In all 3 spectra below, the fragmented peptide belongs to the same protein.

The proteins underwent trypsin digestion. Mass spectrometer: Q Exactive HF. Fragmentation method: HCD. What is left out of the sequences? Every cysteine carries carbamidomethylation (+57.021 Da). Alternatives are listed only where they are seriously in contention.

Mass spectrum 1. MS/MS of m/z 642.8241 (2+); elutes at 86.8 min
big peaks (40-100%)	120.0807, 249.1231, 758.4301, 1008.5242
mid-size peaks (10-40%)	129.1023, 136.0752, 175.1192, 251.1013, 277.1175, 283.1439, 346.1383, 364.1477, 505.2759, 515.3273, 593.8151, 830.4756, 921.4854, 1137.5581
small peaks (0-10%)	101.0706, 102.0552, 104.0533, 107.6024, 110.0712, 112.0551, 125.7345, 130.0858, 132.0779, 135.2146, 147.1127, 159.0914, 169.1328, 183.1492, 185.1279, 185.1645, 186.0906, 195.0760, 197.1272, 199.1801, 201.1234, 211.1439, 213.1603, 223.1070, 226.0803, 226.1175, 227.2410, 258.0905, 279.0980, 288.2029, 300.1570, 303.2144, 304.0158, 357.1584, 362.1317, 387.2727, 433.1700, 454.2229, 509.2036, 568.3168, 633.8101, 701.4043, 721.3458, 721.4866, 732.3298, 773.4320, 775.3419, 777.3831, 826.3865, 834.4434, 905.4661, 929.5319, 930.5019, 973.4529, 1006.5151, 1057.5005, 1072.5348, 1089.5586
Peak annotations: y8 = 1008.5242; imm F = 120.0807; a2 = 249.1231; y6 = 758.4301; b2 = 277.1175; imm Y = 136.0752; y7 = 921.4854; int. SY = 251.1013; y1 = 175.1192; y4 = 515.3273; b3-18 = 346.1383; b3 = 364.1477; y9 = 1137.5581; y5 = 701.4043; y2 = 288.2029; int. SY-28 = 223.1070; imm Q = 101.0706; precursor-18^2+ = 633.8101; int. VI-28 = 185.1645; imm W = 159.0914; imm E = 102.0552; int. VI = 213.1603; y3 = 387.2727; b4-18 = 509.2036
Top hit: FESYGWQVIR
Estimated probability: 99%
Runners-up: n/a

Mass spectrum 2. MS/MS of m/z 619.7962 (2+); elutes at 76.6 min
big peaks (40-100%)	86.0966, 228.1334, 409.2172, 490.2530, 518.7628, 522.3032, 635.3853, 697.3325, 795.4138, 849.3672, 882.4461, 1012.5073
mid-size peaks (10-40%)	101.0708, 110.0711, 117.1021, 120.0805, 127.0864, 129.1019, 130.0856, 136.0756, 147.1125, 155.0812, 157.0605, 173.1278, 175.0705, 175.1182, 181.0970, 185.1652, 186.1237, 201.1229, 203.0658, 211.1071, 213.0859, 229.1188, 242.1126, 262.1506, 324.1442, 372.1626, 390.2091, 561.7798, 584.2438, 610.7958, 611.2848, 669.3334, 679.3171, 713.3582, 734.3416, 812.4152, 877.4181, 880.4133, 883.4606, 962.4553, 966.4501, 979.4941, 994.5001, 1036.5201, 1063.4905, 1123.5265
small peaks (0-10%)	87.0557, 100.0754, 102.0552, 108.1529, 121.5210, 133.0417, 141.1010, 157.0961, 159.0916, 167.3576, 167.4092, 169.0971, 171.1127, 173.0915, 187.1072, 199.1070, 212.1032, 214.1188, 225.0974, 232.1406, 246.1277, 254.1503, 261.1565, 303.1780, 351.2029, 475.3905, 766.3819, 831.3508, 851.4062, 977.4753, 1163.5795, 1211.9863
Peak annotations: imm L/I = 86.0966; y8^2+ = 490.2530; y3 = 409.2172; y4 = 522.3032; y6 = 795.4138; y9^2+ = 518.7628; y7 = 882.4461; y5 = 635.3853; y8 = 979.4941; imm F = 120.0805; y9 = 1036.5201; y2 = 262.1506; y1 = 175.1182; b2 = 203.0658; int. GP-28 = 127.0864; int. GP = 155.0812; precursor-17^2+ = 611.2848; int. GPS = 242.1126; a2 = 175.0705; int. IF = 261.1565; imm C(cam) = 133.0417
Top hit: SDGPSCLIFSR
Estimated probability: 99%
Runners-up: n/a
Likely interfering peptide: VQEAVTNFFGK, 2+, precursor 620.32. Ions: y1 = 147.1125; b2 = 228.1334; y3 = 351.2029; y6 = 713.3582; y8 = 883.4606; y9 = 1012.5073

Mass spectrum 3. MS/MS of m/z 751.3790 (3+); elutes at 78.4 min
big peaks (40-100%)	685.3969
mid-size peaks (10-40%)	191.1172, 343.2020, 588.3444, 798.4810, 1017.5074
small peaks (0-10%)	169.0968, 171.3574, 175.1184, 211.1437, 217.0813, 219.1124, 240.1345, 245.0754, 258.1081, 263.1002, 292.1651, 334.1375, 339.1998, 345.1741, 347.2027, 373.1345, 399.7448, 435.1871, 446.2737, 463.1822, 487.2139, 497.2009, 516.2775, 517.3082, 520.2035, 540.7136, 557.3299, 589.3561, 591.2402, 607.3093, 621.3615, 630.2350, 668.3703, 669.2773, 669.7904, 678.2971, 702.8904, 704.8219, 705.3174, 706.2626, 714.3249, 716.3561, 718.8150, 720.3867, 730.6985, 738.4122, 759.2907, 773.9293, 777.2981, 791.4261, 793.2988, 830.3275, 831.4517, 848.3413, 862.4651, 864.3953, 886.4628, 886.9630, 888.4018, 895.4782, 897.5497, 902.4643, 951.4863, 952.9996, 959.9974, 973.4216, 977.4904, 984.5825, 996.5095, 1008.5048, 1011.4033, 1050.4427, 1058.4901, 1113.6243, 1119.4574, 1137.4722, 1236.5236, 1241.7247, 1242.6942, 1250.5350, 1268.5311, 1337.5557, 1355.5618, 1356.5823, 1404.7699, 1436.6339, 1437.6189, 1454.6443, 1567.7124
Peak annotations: y7 = 685.3969; y7^2+ = 343.2020; y8 = 798.4810; y19^2+ = 1017.5074; a2 = 191.1172; y6 = 588.3444; y5 = 517.3082; y11 = 1113.6243; y10 = 984.5825; b13 = 1454.6443; b2 = 219.1124; y9 = 897.5497; b3 = 334.1375; y18^2+ = 959.9974; y16^2+ = 831.4517; b9 = 1011.4033; b12 = 1355.5618; b13-18 = 1436.6339; y8^2+ = 399.7448; y4 = 446.2737; b12-18 = 1337.5557; b12-18^2+ = 669.2773; b8 = 848.3413; y17^2+ = 895.4782; int. DE = 245.0754; y17-17^2+ = 886.9630; b7 = 777.2981; y12 = 1241.7247; int. PAA = 240.1345; b13-17 = 1437.6189; b12^2+ = 678.2971; y15^2+ = 773.9293; b14 = 1567.7124; int. PA = 169.0968; int. FD = 263.1002; y7-17 = 668.3703; y12^2+ = 621.3615; y1 = 175.1184; y3 = 347.2027; b11 = 1268.5311; y13 = 1404.7699; y19-18^2+ = 1008.5048; int. DEQ = 373.1345; b6 = 706.2626; int. YK = 292.1651; b4 = 463.1822; int. EQ = 258.1081; y14^2+ = 738.4122; y17-18^2+ = 886.4628; y13^2+ = 702.8904; b5 = 591.2402; int. PAAV = 339.1998; int. LP = 211.1437; b8-18 = 830.3275; y18-17^2+ = 951.4863; b7-18 = 759.2907; int. KES = 345.1741; a4 = 435.1871; b11-18 = 1250.5350; int. ES = 217.0813; int. FDEQ = 520.2035; b13-18^2+ = 718.8150
Top hit: AFDEQDAAYKESVLPAAVTAR
Estimated probability: 99%
Runners-up: n/a

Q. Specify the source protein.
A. Transketolase (tkt, A0A9E4N6I2, Candidatus Thiodiazotropha).

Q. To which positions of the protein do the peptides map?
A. FESYGWQVIR (205-214), SDGPSCLIFSR (511-521), AFDEQDAAYKESVLPAAVTAR (586-606).

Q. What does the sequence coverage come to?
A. 42 of 662 residues, which is 6%.